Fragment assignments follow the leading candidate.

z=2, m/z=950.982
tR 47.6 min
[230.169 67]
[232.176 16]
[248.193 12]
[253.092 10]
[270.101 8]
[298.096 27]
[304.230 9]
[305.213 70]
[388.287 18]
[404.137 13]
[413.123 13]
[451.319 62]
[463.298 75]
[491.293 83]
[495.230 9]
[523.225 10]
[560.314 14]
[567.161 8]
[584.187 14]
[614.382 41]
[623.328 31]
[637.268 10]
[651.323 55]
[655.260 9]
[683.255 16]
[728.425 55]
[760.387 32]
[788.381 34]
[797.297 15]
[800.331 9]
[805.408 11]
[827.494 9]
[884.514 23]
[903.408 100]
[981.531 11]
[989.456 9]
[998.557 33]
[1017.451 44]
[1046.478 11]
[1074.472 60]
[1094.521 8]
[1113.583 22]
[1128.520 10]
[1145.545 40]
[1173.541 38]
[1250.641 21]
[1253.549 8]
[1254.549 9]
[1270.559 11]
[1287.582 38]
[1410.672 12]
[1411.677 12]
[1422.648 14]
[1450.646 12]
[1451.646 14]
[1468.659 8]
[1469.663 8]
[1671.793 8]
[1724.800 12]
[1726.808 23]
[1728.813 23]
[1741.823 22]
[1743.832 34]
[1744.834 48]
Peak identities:
y1 +K[+304.2071]: 451.319
y2 +Y: 614.382
y3 +N: 728.425
y4 +V: 827.494
y5 +G: 884.514
y6 +N: 998.557
y7 +D: 1113.583
y8 +H: 1250.641
y9 +C[+57.0215]: 1410.672
b1 +[+304.2071]-W: 491.293
b2 +C[+57.0215]: 651.323
b3 +H: 788.381
b4 +D: 903.408
b5 +N: 1017.451
b6 +G: 1074.472
b7 +V: 1173.541
b8 +N: 1287.582
b9 +Y: 1450.646
y6-NH3: 981.531
b8-NH3: 1270.559
a1: 463.298
a2: 623.328
a3: 760.387
a5: 989.456
a6: 1046.478
a7: 1145.545
a9: 1422.648
int(HD): 253.092
int(C[+57.0215]H-CO): 270.101
int(C[+57.0215]H): 298.096
int(C[+57.0215]HD): 413.123
intact tag: 305.213
y9 13C: 1411.677
b9 13C: 1451.646
Best hit: [+304.2071]-WC[+57.0215]HDNGVNYK[+304.2071]
Posterior probability: 99%
Runners-up: none in contention
Molecular formula: C72[13C]14H127N19[15N]4O23S | Calculated monoisotopic mass: 1899.9547 Da | Species: Homo sapiens | Order not shown by the fragments: none

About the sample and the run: The sample derives from Homo sapiens. The study asks whether the natural product sanglifehrin A, which targets the collagen chaperone cyclophilin B, reduces collagen secretion by activated myofibroblasts. The secreted proteins of TGF-beta1-stimulated IMR-90 lung fibroblasts, with and without sanglifehrin A, were profiled by TMT-labelled quantitative proteomics. Each run holds a fraction of one multiplexed pool. Conditions of this sample: strain: IMR-90; material: lung fibroblast culture supernatant (secretome); method: TMT multiplexed, Orbitrap Fusion Lumos; extract: tryptic peptides. The digestion used trypsin.